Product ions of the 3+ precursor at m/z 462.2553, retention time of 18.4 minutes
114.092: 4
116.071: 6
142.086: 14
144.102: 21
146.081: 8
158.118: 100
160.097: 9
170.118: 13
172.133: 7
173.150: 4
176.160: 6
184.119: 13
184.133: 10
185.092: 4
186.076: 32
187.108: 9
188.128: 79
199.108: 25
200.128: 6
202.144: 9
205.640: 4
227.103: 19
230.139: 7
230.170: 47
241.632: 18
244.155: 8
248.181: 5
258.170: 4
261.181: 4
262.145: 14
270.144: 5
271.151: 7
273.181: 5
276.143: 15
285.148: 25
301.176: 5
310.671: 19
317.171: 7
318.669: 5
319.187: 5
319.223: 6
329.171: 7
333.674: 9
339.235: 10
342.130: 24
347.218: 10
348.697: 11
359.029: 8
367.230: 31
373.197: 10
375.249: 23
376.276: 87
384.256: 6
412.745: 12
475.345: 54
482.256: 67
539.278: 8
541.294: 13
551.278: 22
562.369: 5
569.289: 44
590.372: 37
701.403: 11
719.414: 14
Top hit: (+229.16)-HDSPEDVK(+229.16)
Confidence: near certain
Other contenders: none
PTMs: a TMT 6/10/11-plex tag on the N-terminus and a TMT 6/10/11-plex tag on K8
Monoisotopic mass: 1383.7400 Da
Mass error: +2.9 ppm
Intensity explained: 52%
Bond coverage: 7 of 7
Residues the ladder does not order: none
Annotation: 376.28 [y1 +K(+229.16)], 475.35 [y2 +V], 590.37 [y3 +D], 719.41 [y4 +E], 367.23 [b1 +(+229.16)-H], 184.12 [b1(2+)], 482.26 [b2 +D], 241.63 [b2(2+)], 569.29 [b3 +S], 285.15 [b3(2+)], 333.67 [b4(2+) +P], 701.40 [y4-H2O], 551.28 [b3-H2O], 276.14 [b3-H2O(2+)], 339.24 [a1], 541.29 [a3], 185.09 [internal SP], 199.11 [internal PE-CO], 227.10 [internal PE], 342.13 [internal PED], 230.17 [cleaved tag]

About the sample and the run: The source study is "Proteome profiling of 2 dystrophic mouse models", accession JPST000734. The sample analysed here came from Mus musculus. Recorded for this sample: strain: C57BL/6 background; material: tibialis anterior muscle; health: mixed: healthy and Duchenne muscular dystrophy models; time: 16 weeks of age; multiplexed genotypes: wild type, mdx, mdx52 (3 mice each); fraction: IEF fraction 48. Digestion of the proteins employed trypsin. The peptide ions were fragmented by HCD; the mass spectrometer was Q Exactive.